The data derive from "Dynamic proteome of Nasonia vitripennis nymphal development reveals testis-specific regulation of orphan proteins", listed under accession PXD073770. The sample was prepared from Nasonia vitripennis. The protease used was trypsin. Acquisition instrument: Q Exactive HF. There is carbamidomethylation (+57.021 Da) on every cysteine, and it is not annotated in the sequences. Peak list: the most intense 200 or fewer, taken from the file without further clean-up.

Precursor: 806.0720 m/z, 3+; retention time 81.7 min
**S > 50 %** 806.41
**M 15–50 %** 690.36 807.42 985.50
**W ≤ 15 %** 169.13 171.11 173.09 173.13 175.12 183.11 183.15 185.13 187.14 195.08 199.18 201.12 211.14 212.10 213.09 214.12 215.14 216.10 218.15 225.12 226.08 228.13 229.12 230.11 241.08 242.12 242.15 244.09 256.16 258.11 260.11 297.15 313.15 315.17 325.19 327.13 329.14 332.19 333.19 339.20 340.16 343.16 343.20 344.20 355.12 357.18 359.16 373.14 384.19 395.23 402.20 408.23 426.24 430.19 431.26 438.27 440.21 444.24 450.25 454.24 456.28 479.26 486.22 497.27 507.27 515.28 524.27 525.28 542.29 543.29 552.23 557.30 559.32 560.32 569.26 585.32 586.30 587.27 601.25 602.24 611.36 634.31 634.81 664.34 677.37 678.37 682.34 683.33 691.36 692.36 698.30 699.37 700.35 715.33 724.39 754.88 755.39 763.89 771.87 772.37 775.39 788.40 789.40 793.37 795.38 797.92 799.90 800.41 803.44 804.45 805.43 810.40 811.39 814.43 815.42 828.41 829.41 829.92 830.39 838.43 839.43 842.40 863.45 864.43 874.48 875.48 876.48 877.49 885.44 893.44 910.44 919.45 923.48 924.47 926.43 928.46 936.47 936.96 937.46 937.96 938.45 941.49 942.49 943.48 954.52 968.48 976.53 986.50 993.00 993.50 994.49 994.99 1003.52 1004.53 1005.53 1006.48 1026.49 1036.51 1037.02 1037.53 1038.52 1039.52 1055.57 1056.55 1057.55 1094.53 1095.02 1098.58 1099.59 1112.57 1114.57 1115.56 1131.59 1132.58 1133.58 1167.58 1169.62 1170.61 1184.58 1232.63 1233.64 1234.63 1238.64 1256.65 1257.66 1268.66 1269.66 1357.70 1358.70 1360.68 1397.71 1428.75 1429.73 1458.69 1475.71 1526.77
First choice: IQTIENELDQTQEALMQVNAK [secure, 99%]
Precursor mass error: -0.4 ppm; Intensity explained: 37%; Bond coverage: 18 of 20; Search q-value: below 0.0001
Marked peaks:
m/z 218.15: y2
m/z 332.19: y3
m/z 431.26: y4
m/z 559.32: y5
m/z 690.36: y6
m/z 803.44: y7
m/z 874.48: y8
m/z 1003.52: y9
m/z 1131.59: y10
m/z 1232.63: y11
m/z 1360.68: y12
m/z 1475.71: y13
m/z 242.15: b2
m/z 343.20: b3
m/z 456.28: b4
m/z 585.32: b5
m/z 699.37: b6
m/z 828.41: b7
m/z 941.49: b8
m/z 1184.58: b10
m/z 201.12: y2-NH3
m/z 315.17: y3-NH3
m/z 542.29: y5-NH3
m/z 557.30: y10-H2O++
m/z 1458.69: y13-NH3
m/z 225.12: b2-NH3
m/z 325.19: b3-H2O
m/z 438.27: b4-H2O
m/z 682.34: b6-NH3
m/z 810.40: b7-H2O
m/z 811.39: b7-NH3
m/z 923.48: b8-H2O
m/z 924.47: b8-NH3
m/z 185.13: internal-AL
m/z 187.14: internal-TI-CO
m/z 212.10: internal-QT-H2O
m/z 214.12: internal-VN
m/z 215.14: internal-TI
m/z 216.10: internal-EN-CO
m/z 226.08: internal-EN-H2O
m/z 228.13: internal-QV
m/z 229.12: internal-LD
m/z 230.11: internal-QT
m/z 244.09: internal-EN
m/z 258.11: internal-QE
m/z 260.11: internal-MQ
m/z 329.14: internal-QEA
m/z 355.12: internal-ENE-H2O
m/z 357.18: internal-IEN
m/z 359.16: internal-TQE
m/z 373.14: internal-ENE
m/z 430.19: internal-TQEA
m/z 486.22: internal-IENE
m/z 333.19: y3 13C
m/z 344.20: b3 13C
m/z 560.32: y5 13C
m/z 691.36: y6 13C
m/z 804.45: y7 13C
m/z 829.41: b7 13C
m/z 1004.53: y9 13C
m/z 1005.53: y9 13C2
m/z 1233.64: y11 13C
m/z 1234.63: y11 13C2